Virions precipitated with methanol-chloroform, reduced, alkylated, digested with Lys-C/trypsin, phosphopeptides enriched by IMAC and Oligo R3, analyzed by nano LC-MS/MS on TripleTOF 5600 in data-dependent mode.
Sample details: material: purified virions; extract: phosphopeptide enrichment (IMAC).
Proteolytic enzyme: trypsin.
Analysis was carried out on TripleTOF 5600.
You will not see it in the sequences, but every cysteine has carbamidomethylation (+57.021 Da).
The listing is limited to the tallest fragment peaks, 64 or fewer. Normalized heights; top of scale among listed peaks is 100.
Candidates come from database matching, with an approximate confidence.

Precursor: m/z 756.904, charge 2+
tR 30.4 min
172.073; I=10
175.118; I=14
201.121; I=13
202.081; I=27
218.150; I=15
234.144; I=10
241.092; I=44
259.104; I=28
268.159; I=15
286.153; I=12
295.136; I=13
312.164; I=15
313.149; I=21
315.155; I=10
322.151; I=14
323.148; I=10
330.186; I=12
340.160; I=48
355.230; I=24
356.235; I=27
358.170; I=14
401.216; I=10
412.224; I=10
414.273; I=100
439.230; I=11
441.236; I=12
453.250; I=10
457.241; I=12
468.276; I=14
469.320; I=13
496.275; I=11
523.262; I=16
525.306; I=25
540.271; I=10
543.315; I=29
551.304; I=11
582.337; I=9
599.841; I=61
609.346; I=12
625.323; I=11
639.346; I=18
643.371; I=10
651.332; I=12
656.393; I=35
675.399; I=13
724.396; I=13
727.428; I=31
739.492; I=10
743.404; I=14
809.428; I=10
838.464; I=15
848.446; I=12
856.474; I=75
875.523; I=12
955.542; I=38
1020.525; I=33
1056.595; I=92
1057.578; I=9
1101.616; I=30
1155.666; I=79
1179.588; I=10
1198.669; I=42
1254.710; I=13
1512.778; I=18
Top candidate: GNSVVTVEALEPVAK, 90%
Molecular formula: C66H113N17O23; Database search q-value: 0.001; Order not fixed by the main ion series: G1-N2, P12-V13, A14-K15
Fragment annotation:
y2 218.150
y4 414.273
y5 543.315
y6 656.393
y7 727.428
y8 856.474
y9 955.542
y10 1056.595
y11 1155.666
y12 1254.710
b2 172.073
b3 259.104
b4 358.170
b5 457.241
y2-17 201.121
y5-18 525.306
y8-18 838.464
b3-18 241.092
b4-18 340.160
b5-18 439.230
b6-18 540.271
b7-18 639.346
b12-17 1179.588
int. NS 202.081